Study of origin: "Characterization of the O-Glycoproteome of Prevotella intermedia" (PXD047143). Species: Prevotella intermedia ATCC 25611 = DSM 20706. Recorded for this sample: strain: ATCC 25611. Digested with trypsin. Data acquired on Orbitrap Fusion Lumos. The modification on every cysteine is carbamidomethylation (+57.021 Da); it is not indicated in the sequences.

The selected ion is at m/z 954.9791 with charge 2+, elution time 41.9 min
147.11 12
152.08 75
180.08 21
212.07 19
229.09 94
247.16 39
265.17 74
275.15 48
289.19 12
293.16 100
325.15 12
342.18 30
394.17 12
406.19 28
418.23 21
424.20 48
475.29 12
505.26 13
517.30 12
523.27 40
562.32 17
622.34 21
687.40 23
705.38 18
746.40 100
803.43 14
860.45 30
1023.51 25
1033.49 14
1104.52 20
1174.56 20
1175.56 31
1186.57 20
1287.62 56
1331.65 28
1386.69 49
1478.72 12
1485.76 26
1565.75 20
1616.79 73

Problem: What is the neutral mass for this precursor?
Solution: That works out to 1907.944 Da: (m/z − 1.00728) × 2.

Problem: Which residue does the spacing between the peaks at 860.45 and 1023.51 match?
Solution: Between the peaks lies a gap of 163.06, matching tyrosine (Y), for which the residue mass is 163.06.

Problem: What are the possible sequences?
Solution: (ac)-HIMVVTYYNPSSGTGIK
Conf.: highly likely

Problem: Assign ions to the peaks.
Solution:
y1: 147.11
a1: 152.08
b1: 180.08
a2: 265.17
b2-H2O: 275.15
b2: 293.16
b3-H2O: 406.19
b3: 424.20
y5: 475.29
b4-H2O: 505.26
b4: 523.27
y6: 562.32
b5: 622.34
b6-H2O: 705.38
y8: 746.40
y9: 860.45
y10: 1023.51
y11: 1186.57
y12: 1287.62
y13: 1386.69
y14: 1485.76
y15: 1616.79

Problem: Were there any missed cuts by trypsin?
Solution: Zero.

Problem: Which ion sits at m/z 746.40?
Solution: The peak at m/z 746.40 is the ion y8, which here means the last 8 residues (PSSGTGIK), charge 1+.

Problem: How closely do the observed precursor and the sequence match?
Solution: The m/z calculates to 954.9798, so the error is -0.8 ppm.

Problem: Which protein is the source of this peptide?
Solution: Trypsin (CTI16_05770, A0AAJ3RKW2), residues 714 to 730 (shared; other genes: 3).